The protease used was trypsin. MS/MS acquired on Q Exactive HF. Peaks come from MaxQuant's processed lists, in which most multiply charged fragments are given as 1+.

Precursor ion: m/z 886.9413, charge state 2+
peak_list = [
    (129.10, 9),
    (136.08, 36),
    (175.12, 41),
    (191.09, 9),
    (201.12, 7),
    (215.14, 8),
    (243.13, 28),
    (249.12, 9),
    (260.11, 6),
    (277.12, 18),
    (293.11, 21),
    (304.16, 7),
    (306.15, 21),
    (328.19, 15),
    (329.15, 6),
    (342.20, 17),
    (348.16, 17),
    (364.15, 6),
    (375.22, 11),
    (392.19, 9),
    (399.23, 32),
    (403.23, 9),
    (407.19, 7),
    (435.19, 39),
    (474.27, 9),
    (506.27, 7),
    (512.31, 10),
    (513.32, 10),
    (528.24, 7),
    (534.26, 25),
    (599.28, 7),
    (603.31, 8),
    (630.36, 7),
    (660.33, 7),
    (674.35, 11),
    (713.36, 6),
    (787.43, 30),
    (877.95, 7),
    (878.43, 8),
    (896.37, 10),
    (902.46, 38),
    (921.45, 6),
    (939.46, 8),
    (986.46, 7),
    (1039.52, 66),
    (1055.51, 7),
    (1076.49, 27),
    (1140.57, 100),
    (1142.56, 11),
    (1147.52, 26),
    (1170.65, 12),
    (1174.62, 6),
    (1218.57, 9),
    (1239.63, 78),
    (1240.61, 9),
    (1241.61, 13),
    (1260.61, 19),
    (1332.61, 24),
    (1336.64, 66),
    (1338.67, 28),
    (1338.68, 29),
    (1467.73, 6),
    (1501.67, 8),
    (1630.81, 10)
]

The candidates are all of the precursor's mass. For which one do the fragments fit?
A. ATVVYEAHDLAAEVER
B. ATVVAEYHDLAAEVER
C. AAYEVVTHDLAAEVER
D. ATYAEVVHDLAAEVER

Option C.

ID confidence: 99%
Peaks accounted for: immonium Y at 136.08, y1 at 175.12, internal VT at 201.12, internal YE at 293.11, y2 at 304.16, b3 at 306.15, internal EVV at 328.19, internal AYE at 364.15, internal YEV at 392.19, y3 at 403.23, a4 at 407.19, b4 at 435.19, a5 at 506.27, b5 at 534.26, y5 at 603.31, y6 at 674.35, y7 at 787.43, parent-H2O++ at 877.95, parent-NH3++ at 878.43, y8 at 902.46, b9 at 986.46, y9 at 1039.52, y10 at 1140.57, y11 at 1239.63, b12 at 1241.61, y13 at 1467.73, y14 at 1630.81